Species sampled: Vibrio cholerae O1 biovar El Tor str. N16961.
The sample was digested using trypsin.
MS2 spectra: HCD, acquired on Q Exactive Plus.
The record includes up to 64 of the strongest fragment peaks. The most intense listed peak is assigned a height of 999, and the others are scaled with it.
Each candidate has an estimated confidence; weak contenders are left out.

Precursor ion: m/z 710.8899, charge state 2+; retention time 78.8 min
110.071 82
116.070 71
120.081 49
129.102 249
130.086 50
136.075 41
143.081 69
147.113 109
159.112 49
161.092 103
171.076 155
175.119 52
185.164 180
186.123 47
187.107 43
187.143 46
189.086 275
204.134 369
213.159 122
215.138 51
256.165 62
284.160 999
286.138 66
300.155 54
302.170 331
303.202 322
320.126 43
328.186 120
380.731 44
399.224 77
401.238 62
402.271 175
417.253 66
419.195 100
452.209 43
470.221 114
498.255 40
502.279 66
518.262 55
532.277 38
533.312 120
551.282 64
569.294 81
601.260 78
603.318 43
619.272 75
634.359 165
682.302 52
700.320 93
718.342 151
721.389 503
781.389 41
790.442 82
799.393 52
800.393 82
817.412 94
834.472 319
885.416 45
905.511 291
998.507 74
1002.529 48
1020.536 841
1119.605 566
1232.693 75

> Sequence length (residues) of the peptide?
Its length is 14 residues.

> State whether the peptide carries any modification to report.
None.

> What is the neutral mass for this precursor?
In daltons, 1419.765, from (m/z − 1.00728) × 2.

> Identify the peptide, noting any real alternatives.
STIVDALSTMVVGK (almost certain, 99%)

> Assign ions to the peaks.
129.10	y1-H2O
130.09	y1-NH3
147.11	y1
161.09	a2
171.08	b2-H2O
185.16	int IV-CO
186.12	y2-H2O
187.11	y2-NH3
187.14	int TI-CO
189.09	b2
204.13	y2
213.16	int IV
215.14	int TI
256.17	int VVG
284.16	b3-H2O
286.14	int VDA
300.16	int DAL
302.17	b3
303.20	y3
320.13	int STM
328.19	int IVD
399.22	int IVDA
401.24	b4
402.27	y4
419.20	int STMV
498.26	b5-H2O
533.31	y5
569.29	b6-H2O
634.36	y6
721.39	y7
834.47	y8
905.51	y9
1002.53	y10-H2O
1020.54	y10
1119.61	y11
1232.69	y12